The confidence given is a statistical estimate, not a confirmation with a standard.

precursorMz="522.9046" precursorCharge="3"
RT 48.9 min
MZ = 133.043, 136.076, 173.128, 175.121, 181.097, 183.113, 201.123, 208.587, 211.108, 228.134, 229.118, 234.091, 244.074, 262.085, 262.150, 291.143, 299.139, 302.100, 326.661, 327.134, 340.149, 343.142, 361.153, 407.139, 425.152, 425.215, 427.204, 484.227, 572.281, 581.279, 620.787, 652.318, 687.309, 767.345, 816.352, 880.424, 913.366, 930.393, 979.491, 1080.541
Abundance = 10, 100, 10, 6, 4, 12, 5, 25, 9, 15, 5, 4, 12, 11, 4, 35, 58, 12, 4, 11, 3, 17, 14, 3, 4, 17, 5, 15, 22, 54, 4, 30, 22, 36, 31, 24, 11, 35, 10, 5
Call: YYC[Carbamidomethyl]TVIDAPGHRD
Posterior probability: 0.99
Chemical formula: C68H99N19O22S | Theoretical neutral mass: 1565.6933 Da | Precursor error: -0.8 ppm | Explained intensity: 70% | Bond coverage: 9 of 12 | Measured neutral mass: 1565.692 Da | Cleavage: one end was not made by the enzyme | Order taken from the database: H11-D13
Matched peaks: 136.076 -> imm(Y); 299.139 -> a2; 581.279 -> y5; 767.345 -> y7; 291.143 -> y5++; 652.318 -> y6; 880.424 -> y8; 343.142 -> C[Carbamidomethyl]TV-H2O internal; 484.227 -> y4; 361.153 -> C[Carbamidomethyl]TV internal; 244.074 -> C[Carbamidomethyl]T-H2O internal; 183.113 -> TV-H2O internal; 327.134 -> b2; 262.085 -> C[Carbamidomethyl]T internal; 979.491 -> y9; 173.128 -> TV-CO internal; 133.043 -> imm(C(cam)); 229.118 -> ID internal; 1080.541 -> y10; 427.204 -> y3; 201.123 -> TV internal; 620.787 -> y11++; 425.152 -> YC[Carbamidomethyl]T internal; 326.661 -> y6++; 234.091 -> C[Carbamidomethyl]T-CO internal; 407.139 -> YC[Carbamidomethyl]T-H2O internal

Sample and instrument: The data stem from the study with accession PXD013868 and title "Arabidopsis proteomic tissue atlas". The sample analysed here came from Arabidopsis thaliana. Protease for the digest: trypsin. Acquisition: HCD on Q Exactive HF.